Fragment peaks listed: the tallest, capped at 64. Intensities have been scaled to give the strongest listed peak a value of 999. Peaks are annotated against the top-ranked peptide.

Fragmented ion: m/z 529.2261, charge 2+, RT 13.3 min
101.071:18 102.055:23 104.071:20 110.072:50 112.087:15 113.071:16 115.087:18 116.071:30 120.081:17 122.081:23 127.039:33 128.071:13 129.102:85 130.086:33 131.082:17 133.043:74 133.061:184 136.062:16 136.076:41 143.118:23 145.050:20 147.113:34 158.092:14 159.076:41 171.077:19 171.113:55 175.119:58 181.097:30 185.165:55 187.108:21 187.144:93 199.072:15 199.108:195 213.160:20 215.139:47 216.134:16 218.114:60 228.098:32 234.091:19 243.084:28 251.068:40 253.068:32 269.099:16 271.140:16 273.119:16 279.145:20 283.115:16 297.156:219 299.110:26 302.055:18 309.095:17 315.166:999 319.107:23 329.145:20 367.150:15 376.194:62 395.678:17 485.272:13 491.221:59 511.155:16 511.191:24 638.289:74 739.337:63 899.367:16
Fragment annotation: y1+ (175.119), y4+ (376.194), y5+ (491.221), y6+ (638.289), y7+ (739.337), y8+ (899.367), b2+ (159.076), b3+ (319.107), y1-NH3+ (158.092), a2+ (131.082), R-NH3 immonium (112.087), F immonium (120.081), C(cam) immonium (133.043)
Suggested sequence: TGC(cam)TFDGSGR
Estimated confidence: very likely, 90%
Modified residues: carbamidomethylation on C3
Calculated mass: 1056.4295 Da
Precursor error: +7.7 ppm
Backbone bonds with an ion: 6 of 9
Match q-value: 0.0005

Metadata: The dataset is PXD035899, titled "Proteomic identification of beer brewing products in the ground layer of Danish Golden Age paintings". Experimental condition: material: painting ground layer (canvas). Protease used: trypsin. Which instrument and fragmentation? Q Exactive HF and HCD.